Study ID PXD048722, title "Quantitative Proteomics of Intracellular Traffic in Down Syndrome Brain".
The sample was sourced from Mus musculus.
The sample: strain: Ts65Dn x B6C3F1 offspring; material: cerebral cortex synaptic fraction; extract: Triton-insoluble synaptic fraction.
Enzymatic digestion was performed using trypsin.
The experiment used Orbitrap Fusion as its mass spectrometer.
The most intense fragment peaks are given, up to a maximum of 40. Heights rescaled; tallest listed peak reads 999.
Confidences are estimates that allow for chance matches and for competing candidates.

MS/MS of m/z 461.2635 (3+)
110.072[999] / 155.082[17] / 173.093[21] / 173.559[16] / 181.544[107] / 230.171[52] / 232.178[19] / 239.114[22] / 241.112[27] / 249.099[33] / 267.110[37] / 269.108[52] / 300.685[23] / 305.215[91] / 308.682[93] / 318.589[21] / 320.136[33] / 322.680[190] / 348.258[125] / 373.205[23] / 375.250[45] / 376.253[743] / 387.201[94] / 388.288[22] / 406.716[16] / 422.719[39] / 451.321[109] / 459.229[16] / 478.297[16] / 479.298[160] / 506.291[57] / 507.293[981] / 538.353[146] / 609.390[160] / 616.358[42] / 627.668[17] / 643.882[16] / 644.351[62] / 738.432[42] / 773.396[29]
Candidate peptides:
#1 (+304.21)-AMHEASK(+304.21) (0.99)
Calculated monoisotopic mass: 1380.7681 Da | Precursor error: +0.4 ppm | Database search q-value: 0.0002
Identified fragments: 451.321 -> y_1; 538.353 -> y_2; 609.390 -> y_3; 738.432 -> y_4; 376.253 -> b_1; 507.293 -> b_2; 644.351 -> b_3; 322.680 -> b_3(2+); 773.396 -> b_4; 387.201 -> b_4(2+); 422.719 -> b_5(2+); 348.258 -> a_1; 479.298 -> a_2; 616.358 -> a_3; 239.114 -> int. HE-CO; 241.112 -> int. MH-CO; 249.099 -> int. HE-H2O; 267.110 -> int. HE; 269.108 -> int. MH; 110.072 -> immonium H; 305.215 -> intact tag